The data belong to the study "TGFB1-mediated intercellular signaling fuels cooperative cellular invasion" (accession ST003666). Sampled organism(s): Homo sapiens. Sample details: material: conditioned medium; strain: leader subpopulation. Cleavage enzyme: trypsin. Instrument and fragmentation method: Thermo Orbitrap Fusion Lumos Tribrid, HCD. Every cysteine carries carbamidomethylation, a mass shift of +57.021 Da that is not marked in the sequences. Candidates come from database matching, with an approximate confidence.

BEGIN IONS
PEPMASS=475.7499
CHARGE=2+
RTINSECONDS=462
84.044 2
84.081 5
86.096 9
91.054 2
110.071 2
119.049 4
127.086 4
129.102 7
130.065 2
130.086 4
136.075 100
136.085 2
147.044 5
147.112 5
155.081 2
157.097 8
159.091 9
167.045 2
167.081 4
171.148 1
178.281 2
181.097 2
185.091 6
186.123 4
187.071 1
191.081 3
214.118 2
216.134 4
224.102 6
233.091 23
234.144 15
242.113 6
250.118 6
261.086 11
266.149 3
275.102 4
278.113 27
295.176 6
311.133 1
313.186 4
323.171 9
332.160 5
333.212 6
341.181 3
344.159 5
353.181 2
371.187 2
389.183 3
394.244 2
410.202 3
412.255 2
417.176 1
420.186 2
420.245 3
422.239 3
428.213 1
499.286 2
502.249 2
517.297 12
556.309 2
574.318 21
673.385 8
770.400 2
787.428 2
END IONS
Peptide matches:
#1 YNVGPSVSK	firm
Mass error: -1.7 ppm
Bonds covered: 8 of 8
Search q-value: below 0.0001
Protein match: Fibronectin (FN1, P02751)
Cleavage: one end was not made by the enzyme
Residues whose order the peaks leave open: none
Matched peaks: 147.112 = y1 +K | 234.144 = y2 +S | 333.212 = y3 +V | 420.245 = y4 +S | 517.297 = y5 +P | 574.318 = y6 +G | 673.385 = y7 +V | 787.428 = y8 +N | 278.113 = b2 +YN | 129.102 = y1-H2O | 130.086 = y1-NH3 | 216.134 = y2-H2O | 499.286 = y5-H2O | 556.309 = y6-H2O | 770.400 = y8-NH3 | 261.086 = b2-NH3 | 417.176 = b4-NH3 | 250.118 = a2 | 127.086 = internal GP-CO | 155.081 = internal GP | 157.097 = internal VG | 167.081 = internal PS-H2O | 185.091 = internal PS | 186.123 = internal NV-CO | 214.118 = internal NV | 224.102 = internal GPS-H2O | 242.113 = internal GPS | 341.181 = internal VGPS | 84.081 = imm(K-NH3) | 136.075 = imm(Y)